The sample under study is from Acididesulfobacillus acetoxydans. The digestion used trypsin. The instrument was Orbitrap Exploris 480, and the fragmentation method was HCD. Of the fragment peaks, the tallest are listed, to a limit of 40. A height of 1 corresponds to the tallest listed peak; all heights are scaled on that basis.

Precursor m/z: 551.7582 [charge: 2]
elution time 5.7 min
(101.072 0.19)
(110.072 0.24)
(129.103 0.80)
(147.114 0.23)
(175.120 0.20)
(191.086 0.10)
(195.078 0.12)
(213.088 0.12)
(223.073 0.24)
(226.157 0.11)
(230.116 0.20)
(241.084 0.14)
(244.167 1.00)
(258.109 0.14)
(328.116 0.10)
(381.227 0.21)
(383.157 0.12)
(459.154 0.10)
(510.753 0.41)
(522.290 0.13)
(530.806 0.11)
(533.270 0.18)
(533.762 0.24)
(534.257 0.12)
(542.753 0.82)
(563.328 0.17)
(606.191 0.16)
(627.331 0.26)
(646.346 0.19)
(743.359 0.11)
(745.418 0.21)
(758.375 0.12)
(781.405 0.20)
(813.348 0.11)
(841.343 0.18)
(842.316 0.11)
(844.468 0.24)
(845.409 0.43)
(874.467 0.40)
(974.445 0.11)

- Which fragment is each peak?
  101.07 (a1), 110.07 (imm. H), 129.10 (y1-18), 147.11 (y1), 226.16 (y2-18), 230.12 (a2), 241.08 (b2-17), 244.17 (y2), 258.11 (b2), 328.12 (b3-17), 381.23 (y3), 459.15 (b4-17), 542.75 (prec-18(2+)), 606.19 (b5-17), 627.33 (y5), 758.38 (y6), 781.41 (y7-64), 841.34 (b7-18), 842.32 (b7-17), 845.41 (y7), 974.45 (y8)

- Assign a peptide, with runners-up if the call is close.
  QESMM(ox)VHPK, 0.99

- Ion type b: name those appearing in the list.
  b2.